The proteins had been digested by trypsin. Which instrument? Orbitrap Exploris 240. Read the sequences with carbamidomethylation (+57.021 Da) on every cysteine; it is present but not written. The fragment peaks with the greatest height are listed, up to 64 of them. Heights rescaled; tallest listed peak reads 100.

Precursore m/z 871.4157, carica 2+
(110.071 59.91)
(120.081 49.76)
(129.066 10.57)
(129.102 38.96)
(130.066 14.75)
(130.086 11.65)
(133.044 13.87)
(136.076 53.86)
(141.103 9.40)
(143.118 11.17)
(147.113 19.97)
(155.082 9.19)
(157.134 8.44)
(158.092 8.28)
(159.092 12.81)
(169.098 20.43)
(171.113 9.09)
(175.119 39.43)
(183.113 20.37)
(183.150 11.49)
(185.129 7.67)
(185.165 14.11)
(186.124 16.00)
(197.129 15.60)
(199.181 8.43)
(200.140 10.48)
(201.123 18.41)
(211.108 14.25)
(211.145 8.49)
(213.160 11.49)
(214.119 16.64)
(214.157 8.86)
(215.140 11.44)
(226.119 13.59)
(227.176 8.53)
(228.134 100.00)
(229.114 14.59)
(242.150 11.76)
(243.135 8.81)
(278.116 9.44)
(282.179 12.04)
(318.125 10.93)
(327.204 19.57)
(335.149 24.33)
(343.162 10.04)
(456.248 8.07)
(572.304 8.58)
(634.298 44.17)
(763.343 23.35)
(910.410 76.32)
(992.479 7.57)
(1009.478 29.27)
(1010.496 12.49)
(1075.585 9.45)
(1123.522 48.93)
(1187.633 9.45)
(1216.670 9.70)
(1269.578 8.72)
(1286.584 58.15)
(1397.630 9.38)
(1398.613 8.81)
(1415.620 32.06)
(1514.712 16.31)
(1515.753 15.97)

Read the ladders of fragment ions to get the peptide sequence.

Converting the precursor at m/z 871.4157 (2+) to neutral mass gives 1740.817 Da.

y series, read from the C-terminus, beginning at water plus a proton (19.018):
y1 175.119: +156.101 = R
y2 335.149: +160.030 = C(+57.02)
y? 634.298: +299.149 = possibly L/I + W
y? 763.343: +129.045 = E
y? 910.410: +147.067 = F
y? 1009.478: +99.068 = V
y? 1123.522: +114.044 = N
y? 1286.584: +163.062 = Y
y? 1415.620: +129.036 = E
MH+ - last y ion: 326.20 = unidentified residues

In the b series, reading runs from the N-terminus and begins at a proton (1.007):
b2 228.134: +227.127 = possibly A + R, or L/I + N, or Q + V
b3 327.204: +99.070 = V
b4 456.248: +129.044 = E

These singly charged ions give only part of the sequence: (227.127 Da)VEYNVFE(299.149 Da)CR.

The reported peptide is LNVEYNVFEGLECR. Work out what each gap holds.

The gap of 227.127 is LN, calculated 227.127.
The gap of 299.149 is GLE, calculated 299.148.
Its calculated mass is 1740.814 Da, and the precursor gives 1740.817.

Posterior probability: 99%
Peak annotations:
y1+	175.119
y2+	335.149
y5+	634.298
y6+	763.343
y7+	910.410
y8+	1009.478
y9+	1123.522
y10+	1286.584
y11+	1415.620
b2+	228.134
b3+	327.204
b4+	456.248
y1-NH3+	158.092
y2-NH3+	318.125
y11-NH3+	1398.613
b2-NH3+	211.108
a2+	200.140
int. GL-CO	143.118
int. GL	171.113
int. NV-CO	186.124
int. NV	214.119
int. LE-CO	215.140
int. LE	243.135
int. YN	278.116
int. NVE	343.162
imm F	120.081
imm C(cam)	133.044
imm Y	136.076